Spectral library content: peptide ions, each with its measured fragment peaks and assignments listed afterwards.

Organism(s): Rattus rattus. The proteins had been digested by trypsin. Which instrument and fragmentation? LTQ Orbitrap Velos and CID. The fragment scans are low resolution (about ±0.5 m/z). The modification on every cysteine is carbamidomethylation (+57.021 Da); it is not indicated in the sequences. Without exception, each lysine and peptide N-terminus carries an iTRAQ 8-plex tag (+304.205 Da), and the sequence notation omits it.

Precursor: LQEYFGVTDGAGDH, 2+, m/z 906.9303
418.42	16	b1
456.27	16	y5
533.38	33	?
534.37	8	?
546.45	6	b2
646.54	6	?
672.39	12	y7
675.54	10	b3
761.63	63	?
762.63	26	?
763.63	8	?
828.44	9	y9
838.65	9	b4
842.69	8	?
975.46	8	y10
985.70	11	b5
1032.68	9	?
1033.67	7	?
1042.69	10	b6
1050.65	100	?
1051.64	67	?
1052.65	22	?
1138.57	8	y11
1141.72	18	b7
1142.76	8	b7 M+1
1165.65	7	?
1278.70	13	?
1279.71	12	?
1357.75	21	b9
1358.72	11	b9 M+1
1378.59	8	y13-NH3
1393.71	7	?
1394.68	8	?
1395.65	7	?
1506.77	10	?
1507.80	10	?
1508.77	15	?
1509.75	7	?
1657.81	14	b13
1658.80	9	b13 M+1
Reliability: 0.90

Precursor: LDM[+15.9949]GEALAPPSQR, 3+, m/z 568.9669
175.14	3	y1
292.83	13	y5++
328.45	2	y6++
418.35	2	b1
434.04	4	?
451.38	2	?
460.37	5	b6-H2O++
469.35	21	b6++ or y4-H2O
487.33	5	y4
488.35	2	?
504.76	4	?
511.89	4	?
516.86	5	b7-H2O++
521.33	2	?
525.90	83	b7++
526.73	2	?
584.38	100	y5
585.33	21	y5 M+1
655.43	16	y6
656.44	4	y6 M+1
686.46	4	?
687.51	2	?
815.55	3	?
866.50	4	b5
919.57	2	b6-H2O
937.54	28	b6
938.51	9	b6 M+1
961.58	6	?
962.60	2	?
971.62	2	?
973.60	5	?
974.64	2	?
975.62	5	?
976.63	2	?
977.64	5	?
978.67	2	?
979.65	3	?
1050.58	5	b7
1121.62	7	b8
1122.60	3	b8 M+1
Reliability: 0.99

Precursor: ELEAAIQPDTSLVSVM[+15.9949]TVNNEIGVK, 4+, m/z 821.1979
409.87	9	b5++
434.17	6	b1
451.36	33	y1
466.43	16	b6++
550.42	11	y2
607.46	61	y3
608.43	12	y3 M+1
613.33	6	?
676.40	18	b3
687.10	8	b10++
712.83	12	?
713.62	6	?
720.55	16	y4
721.61	13	?
747.52	38	b4
748.52	10	b4 M+1
778.26	18	b12-H2O++
836.80	12	b13++
849.26	6	?
855.75	18	y13++
880.20	5	b14++
891.47	9	?
892.85	15	?
912.14	9	y14++
931.66	28	b6
932.64	11	b6 M+1
944.85	14	?
1059.67	52	b7
1060.62	25	?
1061.58	6	?
1077.72	10	y7
1094.01	6	b18-H2O++
1094.84	8	?
1103.45	14	b18++ or y18-H2O++
1104.42	8	?
1112.41	100	y18++
1113.21	35	?
1176.02	6	y19++
1176.80	20	y8
1282.03	10	b21++
Reliability: 0.99

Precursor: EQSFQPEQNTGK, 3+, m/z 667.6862
355.33	12	?
434.31	7	b1
451.38	10	y1
462.01	7	?
469.31	5	?
508.37	43	y2
509.36	5	y2 M+1
521.52	7	?
530.54	40	y7-H2O++
535.30	5	?
537.96	9	?
539.43	67	y7++
551.34	17	?
562.31	11	b2
564.27	6	?
594.48	11	y8-H2O++
603.55	9	y8++
609.41	15	y3
631.44	13	?
635.54	7	?
639.65	7	?
697.09	10	b9++
705.56	12	?
706.50	6	?
718.58	6	?
723.50	14	y4
747.68	56	b10++
796.51	14	b4
798.32	5	?
799.16	7	?
816.44	6	?
833.59	5	y5-H2O
849.30	9	?
851.58	7	y5
923.84	8	?
924.55	100	b5
925.56	30	b5 M+1
1059.65	8	y7-H2O
1077.61	13	y7
1150.59	8	b7
Reliability: 0.99

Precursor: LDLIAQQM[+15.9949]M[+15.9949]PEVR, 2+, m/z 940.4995
418.44	5	b1
500.36	4	y4
533.38	17	b2
646.56	8	b3
647.50	3	?
759.66	10	b4
760.64	3	b4 M+1
794.60	2	y6
830.74	5	b5
858.62	3	?
867.93	3	?
876.84	45	?
894.73	3	?
899.49	4	?
900.30	7	?
908.89	100	?
958.69	5	b6
986.61	3	?
993.62	4	?
1050.49	2	y8
1057.65	9	?
1058.66	4	?
1086.76	3	b7
1121.58	6	y9
1122.60	3	y9 M+1
1170.73	4	?
1219.75	4	?
1234.67	3	y10
1282.09	4	?
1283.71	7	?
1284.74	4	?
1334.78	2	?
1347.74	5	y11
1348.74	3	y11 M+1
1398.71	4	?
1399.72	3	?
1462.75	3	y12
1463.70	2	y12 M+1
1511.79	5	?
1512.78	2	?
Reliability: 0.99

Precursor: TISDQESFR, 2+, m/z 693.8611
201.16	13	?
203.21	6	?
219.20	10	?
305.30	5	y2-NH3
344.26	10	?
362.30	6	?
388.37	13	?
406.35	7	b1
409.30	10	y3
451.37	100	?
452.33	8	?
457.32	7	?
473.36	5	?
475.35	5	?
519.35	6	b2
580.31	6	?
590.42	7	?
640.42	12	?
648.38	6	y5-H2O
649.36	9	y5-NH3
657.49	10	?
658.44	10	?
660.08	11	?
660.92	20	?
661.53	9	?
666.40	43	y5
667.39	14	y5 M+1
703.49	8	b4-H2O
721.47	28	b4
722.46	6	b4 M+1
781.42	6	y6
868.48	20	y7
869.51	7	y7 M+1
978.57	7	b6
981.54	18	y8
982.55	7	y8 M+1
1065.60	5	b7
1082.56	45	?
1083.59	21	?
1168.58	6	?
Reliability: 0.99